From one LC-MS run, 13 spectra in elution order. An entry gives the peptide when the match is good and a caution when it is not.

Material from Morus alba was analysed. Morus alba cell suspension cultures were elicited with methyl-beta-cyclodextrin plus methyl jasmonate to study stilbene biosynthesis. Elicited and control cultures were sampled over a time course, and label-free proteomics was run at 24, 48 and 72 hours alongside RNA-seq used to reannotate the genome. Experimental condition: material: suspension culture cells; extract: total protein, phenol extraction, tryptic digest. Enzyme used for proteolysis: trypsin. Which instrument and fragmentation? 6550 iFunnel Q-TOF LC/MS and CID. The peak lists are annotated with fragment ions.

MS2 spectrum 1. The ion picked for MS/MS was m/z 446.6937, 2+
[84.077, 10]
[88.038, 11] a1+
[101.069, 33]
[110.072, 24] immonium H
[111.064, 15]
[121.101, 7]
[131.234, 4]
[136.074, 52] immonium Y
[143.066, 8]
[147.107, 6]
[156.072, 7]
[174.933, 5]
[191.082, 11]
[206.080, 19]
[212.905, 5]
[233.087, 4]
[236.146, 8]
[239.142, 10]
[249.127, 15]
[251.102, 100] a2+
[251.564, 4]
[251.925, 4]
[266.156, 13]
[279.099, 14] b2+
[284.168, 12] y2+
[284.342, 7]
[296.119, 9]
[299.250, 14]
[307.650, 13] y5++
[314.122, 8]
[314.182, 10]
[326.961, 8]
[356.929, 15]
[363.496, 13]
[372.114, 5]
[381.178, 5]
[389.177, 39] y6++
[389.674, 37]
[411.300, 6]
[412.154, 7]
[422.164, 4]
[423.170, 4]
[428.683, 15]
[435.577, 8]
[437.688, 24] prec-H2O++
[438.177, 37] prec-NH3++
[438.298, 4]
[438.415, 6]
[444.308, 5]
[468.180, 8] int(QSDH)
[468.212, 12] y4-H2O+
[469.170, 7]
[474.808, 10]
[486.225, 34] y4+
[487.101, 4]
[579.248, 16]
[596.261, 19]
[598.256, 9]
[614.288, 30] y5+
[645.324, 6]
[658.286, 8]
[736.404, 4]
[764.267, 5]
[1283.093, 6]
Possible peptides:
- DYQSDHK | fairly confident
Mass error: +0.7 ppm
Explained intensity: 46%
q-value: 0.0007

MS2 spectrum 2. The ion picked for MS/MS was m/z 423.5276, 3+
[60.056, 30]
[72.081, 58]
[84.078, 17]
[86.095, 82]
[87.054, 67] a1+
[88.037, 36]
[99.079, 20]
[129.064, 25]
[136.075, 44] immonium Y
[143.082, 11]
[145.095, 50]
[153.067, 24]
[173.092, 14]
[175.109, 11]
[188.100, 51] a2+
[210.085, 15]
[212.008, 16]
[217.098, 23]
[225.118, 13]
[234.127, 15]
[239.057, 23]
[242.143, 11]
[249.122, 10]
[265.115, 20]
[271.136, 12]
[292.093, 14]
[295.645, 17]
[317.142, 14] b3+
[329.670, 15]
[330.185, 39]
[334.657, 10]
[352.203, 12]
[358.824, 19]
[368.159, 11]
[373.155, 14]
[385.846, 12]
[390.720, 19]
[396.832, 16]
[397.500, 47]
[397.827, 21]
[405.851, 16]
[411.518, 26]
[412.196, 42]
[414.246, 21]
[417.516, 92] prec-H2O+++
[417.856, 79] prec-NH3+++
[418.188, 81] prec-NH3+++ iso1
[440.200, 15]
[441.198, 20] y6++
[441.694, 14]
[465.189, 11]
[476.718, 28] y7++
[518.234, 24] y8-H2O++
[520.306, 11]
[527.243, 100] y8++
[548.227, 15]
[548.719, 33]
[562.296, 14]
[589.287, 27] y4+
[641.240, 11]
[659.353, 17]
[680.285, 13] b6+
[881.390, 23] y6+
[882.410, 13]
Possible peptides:
- NTTAYENYHR | fairly confident
Mass error: +2.2 ppm
Explained intensity: 38%
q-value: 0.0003

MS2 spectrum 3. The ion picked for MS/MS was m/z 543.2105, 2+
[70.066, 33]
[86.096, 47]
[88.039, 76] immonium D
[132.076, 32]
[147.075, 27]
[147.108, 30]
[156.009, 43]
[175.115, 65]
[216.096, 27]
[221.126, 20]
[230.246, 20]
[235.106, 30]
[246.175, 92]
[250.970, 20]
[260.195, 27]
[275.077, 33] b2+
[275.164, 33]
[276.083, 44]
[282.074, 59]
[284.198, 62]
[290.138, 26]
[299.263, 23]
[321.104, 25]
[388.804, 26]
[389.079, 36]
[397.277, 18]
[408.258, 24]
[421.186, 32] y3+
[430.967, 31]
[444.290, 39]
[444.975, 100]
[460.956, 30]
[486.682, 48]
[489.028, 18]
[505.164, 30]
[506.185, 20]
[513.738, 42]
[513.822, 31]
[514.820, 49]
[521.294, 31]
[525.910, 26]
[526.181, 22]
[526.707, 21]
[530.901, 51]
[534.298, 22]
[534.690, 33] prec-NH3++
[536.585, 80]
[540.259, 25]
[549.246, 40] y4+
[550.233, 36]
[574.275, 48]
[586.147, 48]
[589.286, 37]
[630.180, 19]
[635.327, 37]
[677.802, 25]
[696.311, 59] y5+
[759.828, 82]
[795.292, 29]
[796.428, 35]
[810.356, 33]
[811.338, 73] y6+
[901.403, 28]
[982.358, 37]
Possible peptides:
- NC(cam)DFQMDR | fairly confident
Mass error: -0.2 ppm
Explained intensity: 14%
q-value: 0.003

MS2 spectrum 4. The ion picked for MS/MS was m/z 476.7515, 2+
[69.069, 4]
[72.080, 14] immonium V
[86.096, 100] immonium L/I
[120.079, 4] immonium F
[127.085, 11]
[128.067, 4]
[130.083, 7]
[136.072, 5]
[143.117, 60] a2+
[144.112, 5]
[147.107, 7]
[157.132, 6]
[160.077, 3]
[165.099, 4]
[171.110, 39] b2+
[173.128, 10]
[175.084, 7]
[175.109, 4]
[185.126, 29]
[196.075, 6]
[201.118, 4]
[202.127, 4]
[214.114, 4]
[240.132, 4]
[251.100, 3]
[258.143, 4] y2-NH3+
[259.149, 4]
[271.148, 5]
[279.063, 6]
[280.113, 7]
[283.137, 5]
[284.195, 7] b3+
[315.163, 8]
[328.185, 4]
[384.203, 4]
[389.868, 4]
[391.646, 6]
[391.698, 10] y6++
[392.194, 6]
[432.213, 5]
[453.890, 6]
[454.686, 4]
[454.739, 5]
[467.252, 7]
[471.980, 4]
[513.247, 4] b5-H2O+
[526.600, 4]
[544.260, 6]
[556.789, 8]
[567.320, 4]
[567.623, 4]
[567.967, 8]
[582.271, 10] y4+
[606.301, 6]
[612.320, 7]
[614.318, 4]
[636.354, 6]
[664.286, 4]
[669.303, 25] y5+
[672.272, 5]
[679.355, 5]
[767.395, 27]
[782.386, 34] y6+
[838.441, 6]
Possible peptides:
- AVISC(cam)FQK | fairly confident
Mass error: +3.8 ppm
Explained intensity: 49%
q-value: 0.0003

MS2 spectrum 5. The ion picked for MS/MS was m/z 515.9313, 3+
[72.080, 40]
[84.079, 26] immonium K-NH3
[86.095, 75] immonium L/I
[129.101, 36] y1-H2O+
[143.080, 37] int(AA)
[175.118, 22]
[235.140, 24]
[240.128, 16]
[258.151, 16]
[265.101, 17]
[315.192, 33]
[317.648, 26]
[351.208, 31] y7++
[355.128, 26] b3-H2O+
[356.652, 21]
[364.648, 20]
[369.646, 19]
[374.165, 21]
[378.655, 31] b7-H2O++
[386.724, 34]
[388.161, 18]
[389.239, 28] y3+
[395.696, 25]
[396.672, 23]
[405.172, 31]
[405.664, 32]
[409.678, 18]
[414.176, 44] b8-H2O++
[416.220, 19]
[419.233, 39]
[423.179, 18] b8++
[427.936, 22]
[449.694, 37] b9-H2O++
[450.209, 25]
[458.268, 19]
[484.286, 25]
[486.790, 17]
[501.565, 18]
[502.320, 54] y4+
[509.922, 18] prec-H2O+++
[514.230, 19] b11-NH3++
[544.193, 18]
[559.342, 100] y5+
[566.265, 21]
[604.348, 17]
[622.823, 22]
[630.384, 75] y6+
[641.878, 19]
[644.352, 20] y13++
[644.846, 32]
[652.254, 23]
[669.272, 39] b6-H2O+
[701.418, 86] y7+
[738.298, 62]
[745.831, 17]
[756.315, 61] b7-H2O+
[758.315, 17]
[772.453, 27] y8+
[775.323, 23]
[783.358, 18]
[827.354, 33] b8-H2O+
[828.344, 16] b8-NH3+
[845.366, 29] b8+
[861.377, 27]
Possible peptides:
- EENKDASAAAGLLEK | confident
Mass error: +2.5 ppm
Explained intensity: 50%
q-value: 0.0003

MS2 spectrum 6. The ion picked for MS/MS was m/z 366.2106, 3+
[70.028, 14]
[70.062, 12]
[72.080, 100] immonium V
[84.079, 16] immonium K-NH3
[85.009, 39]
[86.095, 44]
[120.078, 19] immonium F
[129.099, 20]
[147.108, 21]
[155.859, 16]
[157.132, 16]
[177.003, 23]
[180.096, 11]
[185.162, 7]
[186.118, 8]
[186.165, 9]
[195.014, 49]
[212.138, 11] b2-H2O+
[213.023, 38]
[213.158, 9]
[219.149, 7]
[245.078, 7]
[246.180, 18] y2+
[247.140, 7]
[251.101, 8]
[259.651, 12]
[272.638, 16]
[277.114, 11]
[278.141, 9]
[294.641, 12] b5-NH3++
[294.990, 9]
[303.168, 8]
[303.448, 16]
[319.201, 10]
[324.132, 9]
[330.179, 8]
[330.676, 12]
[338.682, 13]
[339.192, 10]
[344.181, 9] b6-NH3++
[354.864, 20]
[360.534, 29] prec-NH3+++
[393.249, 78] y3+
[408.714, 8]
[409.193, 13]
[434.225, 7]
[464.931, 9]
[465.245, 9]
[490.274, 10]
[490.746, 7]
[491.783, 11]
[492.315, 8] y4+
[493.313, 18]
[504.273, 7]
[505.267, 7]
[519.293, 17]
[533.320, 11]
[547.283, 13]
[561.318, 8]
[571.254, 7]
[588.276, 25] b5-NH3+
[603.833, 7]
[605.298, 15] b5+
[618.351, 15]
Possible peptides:
- TKFNNVFVK | fairly confident
Mass error: +2.1 ppm
Explained intensity: 32%
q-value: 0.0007

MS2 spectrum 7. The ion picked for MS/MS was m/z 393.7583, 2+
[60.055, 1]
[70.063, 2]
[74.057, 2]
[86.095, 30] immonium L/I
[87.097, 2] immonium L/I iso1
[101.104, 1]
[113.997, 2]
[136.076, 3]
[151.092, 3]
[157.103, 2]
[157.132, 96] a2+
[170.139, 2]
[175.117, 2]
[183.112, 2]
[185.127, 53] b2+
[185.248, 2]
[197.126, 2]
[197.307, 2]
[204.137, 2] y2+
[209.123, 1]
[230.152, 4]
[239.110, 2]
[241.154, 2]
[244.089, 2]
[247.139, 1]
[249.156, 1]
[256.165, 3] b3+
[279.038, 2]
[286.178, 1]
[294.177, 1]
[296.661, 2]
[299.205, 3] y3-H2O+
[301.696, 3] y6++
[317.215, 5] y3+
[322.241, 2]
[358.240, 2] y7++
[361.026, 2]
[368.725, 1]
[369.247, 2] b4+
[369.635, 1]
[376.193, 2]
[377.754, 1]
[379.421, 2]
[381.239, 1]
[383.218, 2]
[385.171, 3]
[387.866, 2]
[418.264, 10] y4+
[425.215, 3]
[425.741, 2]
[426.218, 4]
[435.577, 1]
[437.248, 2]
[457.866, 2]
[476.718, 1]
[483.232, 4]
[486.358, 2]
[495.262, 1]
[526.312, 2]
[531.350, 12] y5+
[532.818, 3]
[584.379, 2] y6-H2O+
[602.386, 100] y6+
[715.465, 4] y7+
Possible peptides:
- AIALTLGK | confident
Mass error: +1.2 ppm
Explained intensity: 77%
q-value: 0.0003

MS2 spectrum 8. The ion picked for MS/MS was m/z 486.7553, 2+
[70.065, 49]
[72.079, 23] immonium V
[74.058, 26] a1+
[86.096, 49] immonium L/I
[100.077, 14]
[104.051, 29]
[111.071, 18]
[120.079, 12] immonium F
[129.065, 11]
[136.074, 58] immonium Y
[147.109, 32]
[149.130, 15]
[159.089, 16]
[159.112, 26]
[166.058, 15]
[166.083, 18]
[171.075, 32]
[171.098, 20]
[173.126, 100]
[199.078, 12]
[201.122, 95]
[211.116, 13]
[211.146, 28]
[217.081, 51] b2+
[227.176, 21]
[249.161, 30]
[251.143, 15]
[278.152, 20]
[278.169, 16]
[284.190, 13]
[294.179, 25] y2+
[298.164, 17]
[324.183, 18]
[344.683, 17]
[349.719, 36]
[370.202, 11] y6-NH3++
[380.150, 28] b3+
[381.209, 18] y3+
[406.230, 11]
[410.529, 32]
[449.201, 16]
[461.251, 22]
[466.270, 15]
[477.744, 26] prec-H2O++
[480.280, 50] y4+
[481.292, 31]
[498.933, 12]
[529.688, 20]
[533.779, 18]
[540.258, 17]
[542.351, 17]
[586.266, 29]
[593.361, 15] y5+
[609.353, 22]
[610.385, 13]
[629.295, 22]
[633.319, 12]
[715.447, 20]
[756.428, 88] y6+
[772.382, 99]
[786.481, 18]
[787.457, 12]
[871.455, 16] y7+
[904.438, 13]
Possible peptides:
- TDYLVSFK | confident
Mass error: -0.4 ppm
Explained intensity: 29%
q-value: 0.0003

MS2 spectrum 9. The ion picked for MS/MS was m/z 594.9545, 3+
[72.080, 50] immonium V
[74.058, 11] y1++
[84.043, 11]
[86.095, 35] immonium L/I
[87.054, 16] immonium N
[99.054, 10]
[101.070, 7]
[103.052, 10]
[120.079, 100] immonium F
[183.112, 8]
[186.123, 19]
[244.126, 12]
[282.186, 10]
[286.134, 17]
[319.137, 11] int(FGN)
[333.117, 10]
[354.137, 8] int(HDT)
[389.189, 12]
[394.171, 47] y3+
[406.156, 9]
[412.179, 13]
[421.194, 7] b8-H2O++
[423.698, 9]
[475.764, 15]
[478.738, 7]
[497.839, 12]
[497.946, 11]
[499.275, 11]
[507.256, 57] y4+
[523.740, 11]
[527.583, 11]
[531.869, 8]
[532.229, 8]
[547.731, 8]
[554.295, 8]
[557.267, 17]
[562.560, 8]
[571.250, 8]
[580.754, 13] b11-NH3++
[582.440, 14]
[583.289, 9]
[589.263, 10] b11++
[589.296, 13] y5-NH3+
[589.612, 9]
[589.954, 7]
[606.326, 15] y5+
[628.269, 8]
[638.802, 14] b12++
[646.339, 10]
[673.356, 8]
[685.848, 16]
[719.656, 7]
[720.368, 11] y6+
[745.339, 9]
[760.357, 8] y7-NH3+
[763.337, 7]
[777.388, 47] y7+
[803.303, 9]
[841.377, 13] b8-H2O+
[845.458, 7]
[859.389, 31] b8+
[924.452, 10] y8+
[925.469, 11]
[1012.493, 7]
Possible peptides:
- ALHDTFSSFGNVLSC(cam)K | fairly confident
Mass error: +0.6 ppm
Explained intensity: 54%
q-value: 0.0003

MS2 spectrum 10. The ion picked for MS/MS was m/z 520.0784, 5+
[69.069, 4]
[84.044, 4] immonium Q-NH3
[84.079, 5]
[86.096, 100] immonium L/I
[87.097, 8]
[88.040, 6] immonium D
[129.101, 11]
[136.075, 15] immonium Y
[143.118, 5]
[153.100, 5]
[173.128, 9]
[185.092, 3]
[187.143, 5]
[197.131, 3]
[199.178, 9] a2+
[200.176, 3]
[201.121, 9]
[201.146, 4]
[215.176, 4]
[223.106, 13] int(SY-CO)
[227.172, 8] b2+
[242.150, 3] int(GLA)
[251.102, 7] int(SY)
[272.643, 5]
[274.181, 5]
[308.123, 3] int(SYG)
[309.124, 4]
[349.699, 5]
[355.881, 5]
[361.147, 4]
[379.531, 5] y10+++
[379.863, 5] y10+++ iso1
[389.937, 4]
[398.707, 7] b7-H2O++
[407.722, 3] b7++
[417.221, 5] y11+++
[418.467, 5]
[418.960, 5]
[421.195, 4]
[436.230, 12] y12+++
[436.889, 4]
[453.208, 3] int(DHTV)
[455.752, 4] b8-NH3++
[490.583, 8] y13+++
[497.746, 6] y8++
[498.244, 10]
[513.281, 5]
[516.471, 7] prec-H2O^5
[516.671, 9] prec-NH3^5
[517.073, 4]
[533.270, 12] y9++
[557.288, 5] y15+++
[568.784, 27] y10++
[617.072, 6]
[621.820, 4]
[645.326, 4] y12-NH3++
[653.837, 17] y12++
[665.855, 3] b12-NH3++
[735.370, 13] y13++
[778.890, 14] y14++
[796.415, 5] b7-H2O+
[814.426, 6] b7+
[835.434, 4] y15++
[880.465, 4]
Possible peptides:
- ILKDDQTLLSYGLAADHTVHMVR | fairly confident
Mass error: +3.0 ppm
Explained intensity: 69%
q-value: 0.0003

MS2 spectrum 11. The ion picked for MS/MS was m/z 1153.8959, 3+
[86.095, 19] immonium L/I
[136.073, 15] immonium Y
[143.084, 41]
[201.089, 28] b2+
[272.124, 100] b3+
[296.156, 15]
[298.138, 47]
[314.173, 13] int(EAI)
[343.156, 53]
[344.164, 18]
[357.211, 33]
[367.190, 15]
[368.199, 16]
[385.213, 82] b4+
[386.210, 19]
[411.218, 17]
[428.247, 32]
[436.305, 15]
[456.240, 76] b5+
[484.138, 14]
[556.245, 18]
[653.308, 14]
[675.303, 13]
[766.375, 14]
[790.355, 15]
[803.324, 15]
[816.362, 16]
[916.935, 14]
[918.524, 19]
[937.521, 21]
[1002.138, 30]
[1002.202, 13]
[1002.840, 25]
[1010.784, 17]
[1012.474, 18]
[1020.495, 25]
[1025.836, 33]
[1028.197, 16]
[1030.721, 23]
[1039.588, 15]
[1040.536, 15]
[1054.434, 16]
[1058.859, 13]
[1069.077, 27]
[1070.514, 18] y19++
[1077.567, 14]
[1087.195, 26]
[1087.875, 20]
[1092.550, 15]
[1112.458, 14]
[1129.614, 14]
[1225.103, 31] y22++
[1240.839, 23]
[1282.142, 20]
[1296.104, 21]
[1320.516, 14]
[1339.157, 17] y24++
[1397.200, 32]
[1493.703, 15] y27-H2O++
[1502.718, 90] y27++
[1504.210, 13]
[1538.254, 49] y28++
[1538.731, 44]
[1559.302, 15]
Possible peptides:
- AEAIAPTEDLPLVDVHYEGTLAETGDIFDTTR | tentative

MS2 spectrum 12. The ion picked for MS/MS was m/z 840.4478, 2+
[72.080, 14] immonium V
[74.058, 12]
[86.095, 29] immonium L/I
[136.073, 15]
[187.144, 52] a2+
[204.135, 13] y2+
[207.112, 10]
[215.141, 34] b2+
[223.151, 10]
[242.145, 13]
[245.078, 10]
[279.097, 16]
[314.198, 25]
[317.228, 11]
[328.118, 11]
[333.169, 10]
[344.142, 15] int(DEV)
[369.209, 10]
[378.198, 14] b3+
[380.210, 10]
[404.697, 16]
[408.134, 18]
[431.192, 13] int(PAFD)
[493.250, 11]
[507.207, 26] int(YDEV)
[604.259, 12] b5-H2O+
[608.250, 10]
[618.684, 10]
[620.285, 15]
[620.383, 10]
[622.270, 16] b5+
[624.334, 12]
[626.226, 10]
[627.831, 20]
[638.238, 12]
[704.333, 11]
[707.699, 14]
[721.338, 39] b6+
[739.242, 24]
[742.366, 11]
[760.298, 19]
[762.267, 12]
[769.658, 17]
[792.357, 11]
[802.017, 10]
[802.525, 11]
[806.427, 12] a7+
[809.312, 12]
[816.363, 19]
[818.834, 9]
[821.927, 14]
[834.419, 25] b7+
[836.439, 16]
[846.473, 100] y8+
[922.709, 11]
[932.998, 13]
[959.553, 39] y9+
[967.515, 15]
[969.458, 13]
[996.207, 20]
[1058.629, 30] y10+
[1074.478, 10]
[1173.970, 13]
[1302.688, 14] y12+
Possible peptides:
- TLYDEVIPAFDVLGK | fairly confident
Mass error: -0.4 ppm
Explained intensity: 45%
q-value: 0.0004

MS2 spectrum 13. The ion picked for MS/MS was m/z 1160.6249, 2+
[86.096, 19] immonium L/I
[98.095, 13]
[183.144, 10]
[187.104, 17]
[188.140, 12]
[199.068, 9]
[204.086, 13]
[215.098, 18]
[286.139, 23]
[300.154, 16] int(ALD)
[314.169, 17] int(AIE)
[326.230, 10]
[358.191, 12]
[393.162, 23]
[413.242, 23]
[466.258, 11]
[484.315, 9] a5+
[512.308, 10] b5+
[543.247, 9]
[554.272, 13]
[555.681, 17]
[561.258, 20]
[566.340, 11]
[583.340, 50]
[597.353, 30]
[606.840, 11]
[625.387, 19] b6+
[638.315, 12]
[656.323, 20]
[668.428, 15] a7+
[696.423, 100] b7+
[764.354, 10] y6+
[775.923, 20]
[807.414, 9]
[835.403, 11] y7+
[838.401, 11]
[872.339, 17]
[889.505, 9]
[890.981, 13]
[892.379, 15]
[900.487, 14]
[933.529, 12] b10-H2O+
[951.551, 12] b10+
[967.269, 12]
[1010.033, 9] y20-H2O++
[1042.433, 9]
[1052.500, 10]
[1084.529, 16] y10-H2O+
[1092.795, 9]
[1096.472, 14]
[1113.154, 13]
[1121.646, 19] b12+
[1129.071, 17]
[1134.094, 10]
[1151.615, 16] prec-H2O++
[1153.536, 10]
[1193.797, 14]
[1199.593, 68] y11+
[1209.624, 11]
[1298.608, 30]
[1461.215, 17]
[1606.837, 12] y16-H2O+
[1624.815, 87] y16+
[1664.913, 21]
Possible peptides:
- VALDLLAPSAGLPPIGAIEEMDK | fairly confident
Mass error: -1.9 ppm
Explained intensity: 41%
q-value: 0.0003